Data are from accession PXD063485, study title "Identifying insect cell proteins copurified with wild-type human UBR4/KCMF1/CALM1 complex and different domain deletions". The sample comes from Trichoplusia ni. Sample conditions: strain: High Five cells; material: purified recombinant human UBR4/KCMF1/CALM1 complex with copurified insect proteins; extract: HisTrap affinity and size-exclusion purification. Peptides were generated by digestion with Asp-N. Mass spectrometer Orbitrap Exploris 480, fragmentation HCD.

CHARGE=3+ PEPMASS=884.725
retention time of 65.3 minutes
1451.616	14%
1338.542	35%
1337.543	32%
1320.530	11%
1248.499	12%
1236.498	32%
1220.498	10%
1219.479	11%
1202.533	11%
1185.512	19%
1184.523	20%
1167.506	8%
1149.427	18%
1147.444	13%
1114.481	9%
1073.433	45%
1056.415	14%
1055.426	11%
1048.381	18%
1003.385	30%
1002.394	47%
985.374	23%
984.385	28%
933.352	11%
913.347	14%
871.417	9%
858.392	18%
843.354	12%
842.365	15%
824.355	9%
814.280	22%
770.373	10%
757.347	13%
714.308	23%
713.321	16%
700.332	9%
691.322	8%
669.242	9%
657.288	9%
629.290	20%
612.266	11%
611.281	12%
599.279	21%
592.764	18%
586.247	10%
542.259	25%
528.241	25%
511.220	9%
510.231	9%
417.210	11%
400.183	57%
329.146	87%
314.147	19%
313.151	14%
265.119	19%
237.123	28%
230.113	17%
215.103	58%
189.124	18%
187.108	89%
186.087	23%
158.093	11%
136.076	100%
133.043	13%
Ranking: {"DVNAQTQTGDTALTYAC[+57.0215]ENGHTDVA": "99%"}
Molecular formula: C107H166N32O45S
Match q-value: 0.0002
From protein: Ankyrin repeat domain-containing protein 17 isoform X1 (LOC113496677, A0A7E5VUF2)
Observed mass: 2651.153 Da
Fragment annotation: 189.124 = y2 +VA | 542.259 = y5 +HTD | 599.279 = y6 +G | 713.321 = y7 +N | 842.365 = y8 +E | 1002.394 = y9 +C[+57.0215] | 1073.433 = y10 +A | 1236.498 = y11 +Y | 1337.543 = y12 +T | 215.103 = b2 +DV | 329.146 = b3 +N | 400.183 = b4 +A | 528.241 = b5 +Q | 629.290 = b6 +T | 757.347 = b7 +Q | 858.392 = b8 +T | 1202.533 = b12 | 824.355 = y8-H2O | 984.385 = y9-H2O | 985.374 = y9-NH3 | 1055.426 = y10-H2O | 1056.415 = y10-NH3 | 1219.479 = y11-NH3 | 510.231 = b5-H2O | 511.220 = b5-NH3 | 611.281 = b6-H2O | 612.266 = b6-NH3 | 1184.523 = b12-H2O | 1185.512 = b12-NH3 | 187.108 = a2 | 158.093 = int(NA-CO) | 186.087 = int(NA) | 230.113 = int(QT) | 237.123 = int(TY-CO) | 265.119 = int(TY) | 314.147 = int(NAQ) | 133.043 = imm C(cam) | 136.076 = imm Y | 1338.542 = y12 iso1